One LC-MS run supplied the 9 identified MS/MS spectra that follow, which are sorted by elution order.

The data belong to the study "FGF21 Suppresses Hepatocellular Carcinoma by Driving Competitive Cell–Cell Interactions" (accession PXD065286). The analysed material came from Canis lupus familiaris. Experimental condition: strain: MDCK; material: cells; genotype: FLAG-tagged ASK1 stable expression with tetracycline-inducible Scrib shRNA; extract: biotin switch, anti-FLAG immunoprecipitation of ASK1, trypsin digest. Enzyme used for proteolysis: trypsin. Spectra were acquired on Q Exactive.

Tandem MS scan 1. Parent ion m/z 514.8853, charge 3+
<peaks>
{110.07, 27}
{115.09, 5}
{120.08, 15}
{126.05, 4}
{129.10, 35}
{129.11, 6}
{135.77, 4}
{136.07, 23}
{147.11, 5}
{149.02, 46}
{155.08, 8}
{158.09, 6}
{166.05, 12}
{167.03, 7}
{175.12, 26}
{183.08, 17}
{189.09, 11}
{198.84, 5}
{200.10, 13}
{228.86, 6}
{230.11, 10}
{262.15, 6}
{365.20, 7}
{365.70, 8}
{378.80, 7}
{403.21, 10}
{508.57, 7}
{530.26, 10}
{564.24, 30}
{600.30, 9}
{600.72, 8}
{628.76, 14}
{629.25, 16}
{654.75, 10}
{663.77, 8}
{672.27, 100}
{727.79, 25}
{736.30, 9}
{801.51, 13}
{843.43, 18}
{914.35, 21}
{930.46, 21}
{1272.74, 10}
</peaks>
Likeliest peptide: AQSEGRPC[+45.9877]EYNSR - strong
Observed mass: 1541.634 Da
Labelled peaks: 175.12 y(1); 262.15 y(2); 914.35 y(7); 564.24 y(9)²⁺; 628.76 y(10)²⁺; 672.27 y(11)²⁺; 736.30 y(12)²⁺; 200.10 b(2); 158.09 y(1)-NH3; 663.77 y(11)-NH3²⁺; 727.79 y(12)-NH3²⁺; 183.08 b(2)-NH3; 136.07 Imm-Y; 629.25 y(10)²⁺ 13C

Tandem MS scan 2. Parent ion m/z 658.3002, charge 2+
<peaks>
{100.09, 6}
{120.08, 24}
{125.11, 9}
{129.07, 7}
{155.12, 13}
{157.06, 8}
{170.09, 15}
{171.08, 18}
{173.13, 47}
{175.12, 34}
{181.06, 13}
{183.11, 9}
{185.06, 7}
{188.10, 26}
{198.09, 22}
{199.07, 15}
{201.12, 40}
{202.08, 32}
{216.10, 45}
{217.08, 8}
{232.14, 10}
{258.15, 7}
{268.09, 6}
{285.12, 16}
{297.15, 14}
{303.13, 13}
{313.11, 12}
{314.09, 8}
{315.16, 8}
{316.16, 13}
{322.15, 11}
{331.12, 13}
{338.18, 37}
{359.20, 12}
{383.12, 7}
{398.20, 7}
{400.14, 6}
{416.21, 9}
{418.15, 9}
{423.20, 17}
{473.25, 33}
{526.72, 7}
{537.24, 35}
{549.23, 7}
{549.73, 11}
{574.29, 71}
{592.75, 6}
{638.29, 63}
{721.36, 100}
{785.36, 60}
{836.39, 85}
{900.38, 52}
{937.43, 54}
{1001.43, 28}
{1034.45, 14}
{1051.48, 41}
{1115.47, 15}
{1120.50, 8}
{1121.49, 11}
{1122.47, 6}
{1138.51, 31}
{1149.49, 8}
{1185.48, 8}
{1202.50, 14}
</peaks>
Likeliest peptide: LSNTDFTNTM[+15.9949]R - very strong
Theoretical neutral mass: 1314.5874 Da | Precursor error: -1.2 ppm | Observed mass: 1314.586 Da | Order not fixed by the main ion series: none
Labelled peaks: 175.12 y(1); 322.15 y(2); 423.20 y(3); 537.24 y(4); 638.29 y(5); 785.36 y(6); 900.38 y(7); 1001.43 y(8); 1115.47 y(9); 1202.50 y(10); 201.12 b(2); 315.16 b(3); 416.21 b(4); 258.15 y(2)-CH4SO; 359.20 y(3)-CH4SO; 473.25 y(4)-CH4SO; 574.29 y(5)-CH4SO; 721.36 y(6)-CH4SO; 836.39 y(7)-CH4SO; 937.43 y(8)-CH4SO; 1051.48 y(9)-CH4SO; 549.23 y(9)-H2O²⁺; 549.73 y(9)-NH3²⁺; 1138.51 y(10)-CH4SO; 1185.48 y(10)-NH3; 592.75 y(10)-H2O²⁺; 183.11 b(2)-H2O; 297.15 b(3)-H2O; 398.20 b(4)-H2O; 173.13 a(2); 285.12 int SNT-H2O; 303.13 int SNT; 313.11 int NTD-H2O; 331.12 int NTD; 418.15 int SNTD; 120.08 Imm-F

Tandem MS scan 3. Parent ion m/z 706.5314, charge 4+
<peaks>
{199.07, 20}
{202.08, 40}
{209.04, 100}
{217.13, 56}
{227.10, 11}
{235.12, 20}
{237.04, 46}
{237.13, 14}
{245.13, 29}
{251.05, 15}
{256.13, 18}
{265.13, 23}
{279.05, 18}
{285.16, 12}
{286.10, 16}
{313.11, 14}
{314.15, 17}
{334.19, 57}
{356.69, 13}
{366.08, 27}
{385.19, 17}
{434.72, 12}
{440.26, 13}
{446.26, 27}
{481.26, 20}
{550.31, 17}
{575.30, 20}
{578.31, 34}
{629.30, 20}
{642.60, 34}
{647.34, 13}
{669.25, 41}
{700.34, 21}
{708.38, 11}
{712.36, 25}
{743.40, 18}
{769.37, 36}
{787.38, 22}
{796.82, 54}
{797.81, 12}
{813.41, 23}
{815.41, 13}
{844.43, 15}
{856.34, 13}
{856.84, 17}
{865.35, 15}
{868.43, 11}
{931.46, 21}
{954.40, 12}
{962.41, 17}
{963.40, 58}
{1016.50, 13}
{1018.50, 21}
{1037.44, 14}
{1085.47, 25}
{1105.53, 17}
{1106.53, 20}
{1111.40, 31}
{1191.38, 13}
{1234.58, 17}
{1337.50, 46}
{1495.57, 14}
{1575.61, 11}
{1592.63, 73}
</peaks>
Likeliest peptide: SC[+45.9877]ESNSPFPVHPGTPEC[+45.9877]C[+45.9877]THEGLEK - strong
Observed mass: 2822.096 Da
Labelled peaks: 446.26 y(4); 575.30 y(5); 712.36 y(6); 356.69 y(6)²⁺; 813.41 y(7); 962.41 y(8); 1111.40 y(9); 1337.50 y(11); 669.25 y(11)²⁺; 1495.57 y(13); 1592.63 y(14); 796.82 y(14)²⁺; 865.35 y(15)²⁺; 963.40 y(17)²⁺; 642.60 y(17)³⁺; 1085.47 y(19)²⁺; 237.04 b(2); 366.08 b(3); 1575.61 y(14)-NH3; 856.34 y(15)-H2O²⁺; 954.40 y(17)-H2O²⁺; 209.04 a(2); 202.08 int SN; 217.13 int PF-CO; 227.10 int PE; 235.12 int HP; 237.13 int VH; 245.13 int PF; 251.05 int C[+45.9877]T; 256.13 int PGT; 279.05 int C[+45.9877]E; 334.19 int PVH; 481.26 int FPVH; 578.31 int PFPVH; 856.84 y(15)-H2O²⁺ 13C

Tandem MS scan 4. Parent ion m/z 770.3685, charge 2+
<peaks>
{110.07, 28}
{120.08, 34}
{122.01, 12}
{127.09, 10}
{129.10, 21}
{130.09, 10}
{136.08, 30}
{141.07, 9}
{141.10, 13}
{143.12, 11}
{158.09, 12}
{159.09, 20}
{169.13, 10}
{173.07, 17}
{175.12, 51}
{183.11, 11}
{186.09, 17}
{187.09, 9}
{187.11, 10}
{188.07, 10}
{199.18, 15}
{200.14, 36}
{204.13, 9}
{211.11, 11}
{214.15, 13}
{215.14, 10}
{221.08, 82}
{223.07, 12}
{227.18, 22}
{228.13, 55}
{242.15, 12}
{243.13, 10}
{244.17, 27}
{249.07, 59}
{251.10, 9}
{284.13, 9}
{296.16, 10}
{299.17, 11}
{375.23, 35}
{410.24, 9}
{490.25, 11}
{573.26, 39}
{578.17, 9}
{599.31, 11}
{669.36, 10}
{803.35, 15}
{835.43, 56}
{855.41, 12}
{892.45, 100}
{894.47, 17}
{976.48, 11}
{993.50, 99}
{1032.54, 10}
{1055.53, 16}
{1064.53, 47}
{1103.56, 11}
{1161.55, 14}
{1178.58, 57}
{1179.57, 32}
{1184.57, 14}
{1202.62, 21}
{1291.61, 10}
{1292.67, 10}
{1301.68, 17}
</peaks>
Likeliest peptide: C[+45.9877]VINATGPFTDTVR - strong
Observed mass: 1538.722 Da
Labelled peaks: 175.12 y(1); 375.23 y(3); 835.43 y(7); 892.45 y(8); 993.50 y(9); 1064.53 y(10); 1178.58 y(11); 249.07 b(2); 158.09 y(1)-NH3; 1161.55 y(11)-NH3; 122.01 a(1); 221.08 a(2); 186.09 int NA; 200.14 int IN-CO; 228.13 int IN; 299.17 int INA; 120.08 Imm-F

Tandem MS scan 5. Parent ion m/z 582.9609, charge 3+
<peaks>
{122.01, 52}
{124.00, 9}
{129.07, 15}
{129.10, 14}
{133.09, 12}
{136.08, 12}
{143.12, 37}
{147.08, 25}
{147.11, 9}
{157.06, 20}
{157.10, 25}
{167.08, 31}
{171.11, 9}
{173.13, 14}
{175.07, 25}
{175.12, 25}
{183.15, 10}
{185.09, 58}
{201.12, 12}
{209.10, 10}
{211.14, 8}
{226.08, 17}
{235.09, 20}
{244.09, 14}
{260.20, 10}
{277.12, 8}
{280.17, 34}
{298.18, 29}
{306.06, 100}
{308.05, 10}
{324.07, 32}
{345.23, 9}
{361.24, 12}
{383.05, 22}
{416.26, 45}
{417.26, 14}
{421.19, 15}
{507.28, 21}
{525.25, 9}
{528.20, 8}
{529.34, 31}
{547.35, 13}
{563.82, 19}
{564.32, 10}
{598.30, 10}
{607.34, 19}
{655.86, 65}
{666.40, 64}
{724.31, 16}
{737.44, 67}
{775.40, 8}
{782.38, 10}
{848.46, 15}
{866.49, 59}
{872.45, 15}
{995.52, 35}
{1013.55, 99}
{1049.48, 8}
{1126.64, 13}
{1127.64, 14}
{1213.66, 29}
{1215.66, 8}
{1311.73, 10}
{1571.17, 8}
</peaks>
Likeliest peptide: SSC[+45.9877]LPSIFEAHIAGLR - strong
Observed mass: 1745.861 Da
Labelled peaks: 175.12 y(1); 345.23 y(3); 416.26 y(4); 529.34 y(5); 666.40 y(6); 737.44 y(7); 866.49 y(8); 1013.55 y(9); 507.28 y(9)²⁺; 1126.64 y(10); 563.82 y(10)²⁺; 1213.66 y(11); 607.34 y(11)²⁺; 655.86 y(12)²⁺; 175.07 b(2); 324.07 b(3); 157.06 b(2)-H2O; 306.06 b(3)-H2O; 147.08 a(2); 129.07 int AG; 143.12 int GL-CO; 157.10 int PS-CO; 167.08 int PS-H2O; 171.11 int GL; 173.13 int SI-CO; 183.15 int LP-CO; 185.09 int PS; 201.12 int SI; 209.10 int AH; 211.14 int LP; 277.12 int FE; 280.17 int LPS-H2O; 298.18 int LPS; 1127.64 y(10) 13C

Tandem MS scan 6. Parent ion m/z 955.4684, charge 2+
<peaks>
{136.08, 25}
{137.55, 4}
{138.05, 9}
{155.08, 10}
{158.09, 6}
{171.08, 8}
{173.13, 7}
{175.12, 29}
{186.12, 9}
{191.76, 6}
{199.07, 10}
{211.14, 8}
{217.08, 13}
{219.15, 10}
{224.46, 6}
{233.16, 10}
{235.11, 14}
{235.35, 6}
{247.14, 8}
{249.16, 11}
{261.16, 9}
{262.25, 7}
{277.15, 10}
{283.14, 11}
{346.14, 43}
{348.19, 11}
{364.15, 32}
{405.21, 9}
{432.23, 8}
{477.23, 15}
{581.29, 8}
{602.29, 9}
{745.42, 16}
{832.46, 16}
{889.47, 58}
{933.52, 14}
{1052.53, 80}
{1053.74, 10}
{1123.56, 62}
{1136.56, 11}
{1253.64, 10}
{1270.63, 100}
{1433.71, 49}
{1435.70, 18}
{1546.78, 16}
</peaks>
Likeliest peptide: ESFLYFAYGSNLLTER - very strong
Theoretical neutral mass: 1908.9258 Da | Precursor error: -1.8 ppm | Observed mass: 1908.922 Da | Order not fixed by the main ion series: E1-S2, N11-L13, T14-E15
Labelled peaks: 175.12 y(1); 405.21 y(3); 745.42 y(6); 832.46 y(7); 889.47 y(8); 1052.53 y(9); 1123.56 y(10); 1270.63 y(11); 1433.71 y(12); 1546.78 y(13); 217.08 b(2); 364.15 b(3); 477.23 b(4); 158.09 y(1)-NH3; 199.07 b(2)-H2O; 346.14 b(3)-H2O; 233.16 int FL-CO; 235.11 int SF; 249.16 int LY-CO; 261.16 int FL; 277.15 int LY; 348.19 int SFL; 136.08 Imm-Y

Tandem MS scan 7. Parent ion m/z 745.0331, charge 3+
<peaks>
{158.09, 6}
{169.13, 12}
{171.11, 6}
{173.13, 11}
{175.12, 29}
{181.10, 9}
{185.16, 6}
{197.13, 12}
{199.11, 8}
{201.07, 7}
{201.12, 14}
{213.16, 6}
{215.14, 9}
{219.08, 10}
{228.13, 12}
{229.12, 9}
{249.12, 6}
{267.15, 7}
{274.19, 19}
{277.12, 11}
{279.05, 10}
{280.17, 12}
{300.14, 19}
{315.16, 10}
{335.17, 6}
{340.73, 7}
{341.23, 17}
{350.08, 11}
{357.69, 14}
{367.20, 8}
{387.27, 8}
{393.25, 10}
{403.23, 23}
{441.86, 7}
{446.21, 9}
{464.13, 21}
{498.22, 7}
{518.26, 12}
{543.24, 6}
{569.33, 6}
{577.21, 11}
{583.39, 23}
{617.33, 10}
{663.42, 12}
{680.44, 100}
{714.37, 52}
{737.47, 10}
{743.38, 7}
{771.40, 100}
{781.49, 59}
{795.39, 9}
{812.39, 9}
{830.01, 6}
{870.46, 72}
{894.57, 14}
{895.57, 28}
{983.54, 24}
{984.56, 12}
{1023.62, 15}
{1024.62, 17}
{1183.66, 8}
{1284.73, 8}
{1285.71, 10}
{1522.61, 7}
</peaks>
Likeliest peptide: GGC[+45.9877]EAIVDTGTSLIVGPVDEVR - strong
Observed mass: 2232.077 Da
Labelled peaks: 175.12 y(1); 274.19 y(2); 403.23 y(3); 518.26 y(4); 617.33 y(5); 714.37 y(6); 357.69 y(6)²⁺; 771.40 y(7); 870.46 y(8); 983.54 y(9); 1183.66 y(11); 1284.73 y(12); 464.13 b(5); 577.21 b(6); 158.09 y(1)-NH3; 350.08 int C[+45.9877]EA

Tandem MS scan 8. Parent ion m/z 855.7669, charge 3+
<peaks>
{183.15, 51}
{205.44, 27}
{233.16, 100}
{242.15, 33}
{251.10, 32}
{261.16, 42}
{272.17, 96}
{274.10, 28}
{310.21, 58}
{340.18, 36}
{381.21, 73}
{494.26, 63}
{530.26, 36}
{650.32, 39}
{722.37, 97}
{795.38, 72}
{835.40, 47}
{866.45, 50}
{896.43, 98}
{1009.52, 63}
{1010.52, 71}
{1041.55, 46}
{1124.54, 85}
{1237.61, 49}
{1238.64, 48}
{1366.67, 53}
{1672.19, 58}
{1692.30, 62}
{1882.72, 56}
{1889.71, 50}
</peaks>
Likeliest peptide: LTLVC[+45.9877]STAPGPLELDLTGDLESFK - strong
Observed mass: 2564.279 Da
Labelled peaks: 381.21 y(3); 795.38 y(7); 896.43 y(8); 1009.52 y(9); 1124.54 y(10); 1237.61 y(11); 1366.67 y(12); 835.40 b(8); 310.21 b(3)-H2O; 274.10 int TGD; 340.18 int PLE; 1010.52 y(9) 13C

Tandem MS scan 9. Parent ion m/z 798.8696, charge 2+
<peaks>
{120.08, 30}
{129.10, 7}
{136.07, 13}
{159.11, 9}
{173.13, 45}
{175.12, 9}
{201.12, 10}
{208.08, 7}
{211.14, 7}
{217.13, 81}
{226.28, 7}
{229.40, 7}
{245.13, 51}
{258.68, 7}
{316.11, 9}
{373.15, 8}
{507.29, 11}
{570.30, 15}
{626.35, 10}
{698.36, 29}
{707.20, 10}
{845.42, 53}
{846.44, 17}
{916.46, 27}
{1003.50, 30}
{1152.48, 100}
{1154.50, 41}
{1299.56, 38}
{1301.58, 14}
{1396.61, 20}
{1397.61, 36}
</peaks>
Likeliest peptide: TVPFC[+45.9877]SAFGAFFTR - strong
Observed mass: 1595.725 Da
Labelled peaks: 175.12 y(1); 570.30 y(4); 698.36 y(6); 845.42 y(7); 916.46 y(8); 1003.50 y(9); 1152.48 y(10); 1299.56 y(11); 1396.61 y(12); 201.12 b(2); 173.13 a(2); 217.13 int PF-CO; 245.13 int PF; 120.08 Imm-F